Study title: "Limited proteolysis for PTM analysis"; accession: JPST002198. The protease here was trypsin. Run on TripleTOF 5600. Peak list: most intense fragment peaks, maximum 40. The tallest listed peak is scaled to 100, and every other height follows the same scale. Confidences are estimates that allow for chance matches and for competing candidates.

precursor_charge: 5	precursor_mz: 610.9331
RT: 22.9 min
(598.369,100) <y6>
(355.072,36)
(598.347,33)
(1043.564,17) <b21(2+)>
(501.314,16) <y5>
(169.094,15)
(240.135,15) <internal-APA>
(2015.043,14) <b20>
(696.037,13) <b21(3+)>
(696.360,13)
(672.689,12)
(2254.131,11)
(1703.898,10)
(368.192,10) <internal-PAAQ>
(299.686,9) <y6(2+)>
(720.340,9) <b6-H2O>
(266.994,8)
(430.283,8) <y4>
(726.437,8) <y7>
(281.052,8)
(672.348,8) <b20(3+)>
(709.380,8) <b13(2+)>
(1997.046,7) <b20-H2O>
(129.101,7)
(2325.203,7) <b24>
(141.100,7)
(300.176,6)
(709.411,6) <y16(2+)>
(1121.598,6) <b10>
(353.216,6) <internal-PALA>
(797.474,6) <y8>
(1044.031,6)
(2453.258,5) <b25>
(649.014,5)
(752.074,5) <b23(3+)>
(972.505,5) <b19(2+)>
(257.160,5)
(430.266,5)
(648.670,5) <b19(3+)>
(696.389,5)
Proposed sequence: EDVEKHLAKAPAKESAPAAAAPAAQPALAAR
Posterior probability: 90%
Calculated mass: 3049.6309 Da
Precursor mass error: -0.6 ppm
Cleavages seen: 11 of 30
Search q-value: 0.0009
Source protein: Dihydrolipoyllysine-residue succinyltransferase component of 2-oxoglutarate dehydrogenase complex (sucB, P0AFG7)
Position in protein: 144-174
Taxon: Escherichia coli
Precursor neutral mass: 3049.629 Da
Order taken from the database: E1-A10, P11-K13, E14-S15, A16-A19, P22-A23, L28-R31